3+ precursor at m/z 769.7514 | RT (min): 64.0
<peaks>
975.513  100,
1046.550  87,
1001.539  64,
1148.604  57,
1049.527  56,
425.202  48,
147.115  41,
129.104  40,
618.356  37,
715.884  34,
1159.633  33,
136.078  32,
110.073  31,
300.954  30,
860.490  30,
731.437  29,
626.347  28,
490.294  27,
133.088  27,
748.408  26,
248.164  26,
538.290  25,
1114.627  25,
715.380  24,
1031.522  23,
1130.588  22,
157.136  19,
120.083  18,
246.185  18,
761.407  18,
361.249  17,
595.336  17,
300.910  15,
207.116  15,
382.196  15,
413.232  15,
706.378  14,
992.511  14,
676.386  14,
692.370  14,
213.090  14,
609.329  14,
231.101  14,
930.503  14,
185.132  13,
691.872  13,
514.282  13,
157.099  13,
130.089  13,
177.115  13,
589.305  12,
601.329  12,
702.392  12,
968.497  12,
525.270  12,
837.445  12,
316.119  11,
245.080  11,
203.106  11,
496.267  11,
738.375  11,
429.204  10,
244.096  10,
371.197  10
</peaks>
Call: ETLEKYEVGVLADEIQELTK [99%]
Mods: none | Molecular formula: C102H167N23O37 | Calculated monoisotopic mass: 2306.1893 Da | Mass error: +18.6 ppm | Matched intensity: 59% | Bond coverage: 14 of 19 | Neutral mass: 2306.232 Da | Stretches of unproven order: E1-T2, L3-K5, Y6-V8
Fragment matches:
- y8, 975.513
- y9, 1046.550
- b10, 1148.604
- b9, 1049.527
- y1, 147.115
- y1-H2O, 129.104
- y5, 618.356
- b13-H2O++ iso1, 715.884
- y10, 1159.633
- imm(Y), 136.078
- y7, 860.490
- y6, 731.437
- y4, 490.294
- y2, 248.164
- b13-H2O++, 715.380
- b9-H2O, 1031.522
- b10-H2O, 1130.588
- int. LA-CO, 157.136
- y3, 361.249
- b8, 992.511
- b2-H2O, 213.090
- b2, 231.101
- int. LA, 185.132
- int. VG, 157.099
- y1-NH3, 130.089
- b5, 601.329
- b9++, 525.270
- int. ADE, 316.119
- int. DE, 245.080
- a2, 203.106
- int. LADE, 429.204
- int. EIQ, 371.197

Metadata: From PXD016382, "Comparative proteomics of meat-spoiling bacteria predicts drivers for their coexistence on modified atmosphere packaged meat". Sample details: material: bacterial cells; medium: meat simulation medium; time: exponential growth phase. The digesting enzyme was trypsin. Instrument: Q Exactive HF-X; fragmentation: HCD.